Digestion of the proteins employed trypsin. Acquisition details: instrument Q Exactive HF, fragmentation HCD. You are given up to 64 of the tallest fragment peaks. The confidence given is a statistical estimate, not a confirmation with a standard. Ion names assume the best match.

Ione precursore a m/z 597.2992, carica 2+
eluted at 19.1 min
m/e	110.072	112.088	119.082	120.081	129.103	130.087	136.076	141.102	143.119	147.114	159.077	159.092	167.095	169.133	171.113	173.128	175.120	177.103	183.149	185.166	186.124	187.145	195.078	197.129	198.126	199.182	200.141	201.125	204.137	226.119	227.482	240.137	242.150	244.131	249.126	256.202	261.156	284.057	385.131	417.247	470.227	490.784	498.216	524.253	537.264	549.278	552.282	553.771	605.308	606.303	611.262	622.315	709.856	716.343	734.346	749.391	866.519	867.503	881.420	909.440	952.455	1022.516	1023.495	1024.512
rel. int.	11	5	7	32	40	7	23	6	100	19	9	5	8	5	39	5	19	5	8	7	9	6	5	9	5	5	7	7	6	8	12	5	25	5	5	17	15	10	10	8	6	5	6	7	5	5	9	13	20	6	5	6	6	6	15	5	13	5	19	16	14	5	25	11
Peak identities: a2+ (143.119); y1-H2O+ (129.103); b2+ (171.113); Imm-F (120.081); b3+ (242.150); y10+ (1023.495); y6+ (605.308); y1+ (147.114); y8+ (881.420); y7+ (734.346); y2+ (261.156); y9+ (952.455); y4+ (417.247); y1-NH3+ (130.087); y7-H2O+ (716.343); y2-NH3+ (244.131)
Best match: AVAAFEGMGVNK
How sure: 0.99
Modifications: none
Error: -6.0 ppm
Explained intensity: 51%
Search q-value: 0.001
Neutral mass: 1192.584 Da